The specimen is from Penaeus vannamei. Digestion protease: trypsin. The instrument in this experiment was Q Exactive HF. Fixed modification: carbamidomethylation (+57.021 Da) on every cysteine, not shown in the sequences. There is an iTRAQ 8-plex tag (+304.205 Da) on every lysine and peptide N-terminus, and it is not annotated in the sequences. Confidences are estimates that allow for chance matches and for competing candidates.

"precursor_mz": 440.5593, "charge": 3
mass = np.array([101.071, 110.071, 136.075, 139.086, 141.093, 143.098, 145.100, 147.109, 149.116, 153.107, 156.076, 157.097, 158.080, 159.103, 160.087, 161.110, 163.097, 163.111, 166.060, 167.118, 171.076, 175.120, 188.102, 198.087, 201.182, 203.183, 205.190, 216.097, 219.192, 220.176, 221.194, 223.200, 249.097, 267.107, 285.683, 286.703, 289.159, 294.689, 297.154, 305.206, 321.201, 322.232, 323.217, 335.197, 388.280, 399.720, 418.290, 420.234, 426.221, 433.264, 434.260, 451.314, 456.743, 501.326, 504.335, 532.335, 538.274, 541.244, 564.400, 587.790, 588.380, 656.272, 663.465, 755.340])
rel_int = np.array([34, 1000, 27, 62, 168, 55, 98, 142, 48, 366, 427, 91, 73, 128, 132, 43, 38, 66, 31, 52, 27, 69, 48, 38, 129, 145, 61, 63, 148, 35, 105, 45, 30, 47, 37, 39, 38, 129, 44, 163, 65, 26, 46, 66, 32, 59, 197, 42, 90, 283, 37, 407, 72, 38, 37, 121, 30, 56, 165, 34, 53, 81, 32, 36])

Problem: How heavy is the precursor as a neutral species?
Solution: It is 1318.656 Da, since (m/z − 1.00728) × 3 gives that value.

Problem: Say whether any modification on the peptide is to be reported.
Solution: Affirmative: oxidation on M2.

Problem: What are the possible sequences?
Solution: LM(+15.99)VDDHNR - 0.99

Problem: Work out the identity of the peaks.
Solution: {"110.071": "imm H", "418.290": "b1", "426.221": "y3", "656.272": "y5", "175.120": "y1", "541.244": "y4", "289.159": "y2", "755.340": "y6"}

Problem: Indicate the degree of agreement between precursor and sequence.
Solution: Calculation gives m/z 440.5608, hence an error of -3.5 ppm.

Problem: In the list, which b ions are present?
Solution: b1.